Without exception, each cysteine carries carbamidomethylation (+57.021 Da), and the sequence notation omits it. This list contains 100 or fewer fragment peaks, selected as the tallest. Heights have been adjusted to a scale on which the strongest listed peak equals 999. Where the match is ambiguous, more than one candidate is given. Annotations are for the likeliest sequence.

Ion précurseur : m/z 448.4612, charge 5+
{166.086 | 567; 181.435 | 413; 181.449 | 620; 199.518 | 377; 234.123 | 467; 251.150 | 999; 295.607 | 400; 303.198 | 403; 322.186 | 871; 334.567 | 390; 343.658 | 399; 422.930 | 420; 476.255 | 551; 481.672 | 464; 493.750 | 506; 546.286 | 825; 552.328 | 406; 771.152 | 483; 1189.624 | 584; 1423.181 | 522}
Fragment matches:
* 251.150 = b2
* 322.186 = b3
* 546.286 = y6
* 476.255 = b5
* 303.198 = y3
Peptide: LHAPGLDLKGVGGKVHIGADGVK (prob. 0.60)
Observed mass: 2237.270 Da

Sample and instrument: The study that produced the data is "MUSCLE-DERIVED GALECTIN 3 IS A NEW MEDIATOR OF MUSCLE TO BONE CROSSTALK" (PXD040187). The analysed material came from Mus musculus. Protease used: trypsin. For these measurements the instrument was Q Exactive.